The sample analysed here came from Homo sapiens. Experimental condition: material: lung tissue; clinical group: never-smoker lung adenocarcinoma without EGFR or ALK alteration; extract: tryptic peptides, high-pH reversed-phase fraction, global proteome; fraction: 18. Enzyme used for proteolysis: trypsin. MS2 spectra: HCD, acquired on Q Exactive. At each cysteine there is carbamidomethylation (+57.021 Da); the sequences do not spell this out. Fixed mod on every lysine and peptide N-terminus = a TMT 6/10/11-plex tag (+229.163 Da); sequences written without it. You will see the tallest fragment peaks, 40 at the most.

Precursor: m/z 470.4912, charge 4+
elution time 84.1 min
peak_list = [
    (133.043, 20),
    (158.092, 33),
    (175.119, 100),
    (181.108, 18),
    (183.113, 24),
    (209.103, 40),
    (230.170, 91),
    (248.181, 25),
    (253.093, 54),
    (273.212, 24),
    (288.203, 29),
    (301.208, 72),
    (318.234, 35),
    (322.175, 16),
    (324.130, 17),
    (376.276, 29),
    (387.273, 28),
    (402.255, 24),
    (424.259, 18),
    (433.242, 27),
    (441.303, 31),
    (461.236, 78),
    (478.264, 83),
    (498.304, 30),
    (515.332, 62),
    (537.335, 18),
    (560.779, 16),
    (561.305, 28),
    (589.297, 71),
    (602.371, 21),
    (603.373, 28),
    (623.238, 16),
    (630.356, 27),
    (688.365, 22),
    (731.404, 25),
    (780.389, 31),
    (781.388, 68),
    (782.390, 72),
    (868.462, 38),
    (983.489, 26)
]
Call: ACQVAHDHTDQVIR
Certainty: high
PTMs: only the fixed ones
Molecular formula: C75[13C]4H128N25[15N]O25S
Monoisotopic mass: 1877.9369 Da
Error: -0.7 ppm
Share of listed intensity explained: 64%
Bonds covered: 13 of 13
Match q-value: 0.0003
Protein: Cytochrome P450 4B1 (CYP4B1, P13584)
Protein's organism: Homo sapiens
Measured neutral mass: 1877.936 Da
Residues the ladder does not order: none
Peak labels: 133.04 immonium C(cam), 158.09 y1-NH3, 175.12 y1, 181.11 AH-CO internal, 209.10 AH internal, 230.17 intact tag, 253.09 HD internal, 273.21 a1, 288.20 y2, 301.21 b1, 324.13 AHD internal, 387.27 y3, 433.24 a2, 461.24 b2, 498.30 y4-NH3, 515.33 y4, 560.78 y9++, 561.31 a3, 589.30 b3, 630.36 y5, 688.37 b4, 731.40 y6, 868.46 y7, 983.49 y8